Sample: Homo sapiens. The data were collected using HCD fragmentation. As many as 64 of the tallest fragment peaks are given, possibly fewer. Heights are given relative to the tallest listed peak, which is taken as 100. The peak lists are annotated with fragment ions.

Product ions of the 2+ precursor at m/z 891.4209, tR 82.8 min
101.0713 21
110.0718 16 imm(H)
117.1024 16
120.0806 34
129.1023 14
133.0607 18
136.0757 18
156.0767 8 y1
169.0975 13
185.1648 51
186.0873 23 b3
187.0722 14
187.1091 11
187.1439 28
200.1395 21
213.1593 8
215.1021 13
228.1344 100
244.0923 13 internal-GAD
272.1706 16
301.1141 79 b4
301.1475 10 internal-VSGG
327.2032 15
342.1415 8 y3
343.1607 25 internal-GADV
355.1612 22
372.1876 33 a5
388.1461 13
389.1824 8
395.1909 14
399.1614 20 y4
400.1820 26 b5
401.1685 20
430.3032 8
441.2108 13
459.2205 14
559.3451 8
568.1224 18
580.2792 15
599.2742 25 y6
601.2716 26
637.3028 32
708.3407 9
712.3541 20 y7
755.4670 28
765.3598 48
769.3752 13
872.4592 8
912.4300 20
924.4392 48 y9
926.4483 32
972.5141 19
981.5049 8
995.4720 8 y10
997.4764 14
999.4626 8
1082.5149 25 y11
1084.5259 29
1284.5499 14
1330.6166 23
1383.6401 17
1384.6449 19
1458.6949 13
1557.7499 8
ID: GGADVSGGVSAPDISLGEGH, 99%
Mods: none | Calculated mass: 1780.8228 Da | Error: +2.5 ppm | Matched intensity: 29% | Source protein: Neuroblast differentiation-associated protein AHNAK (AHNAK, Q09666) | Organism: Homo sapiens | Neutral mass: 1780.827 Da | Order not shown by the fragments: G1-A3, S6-V9, P12-D13, S15-L16, E18-G19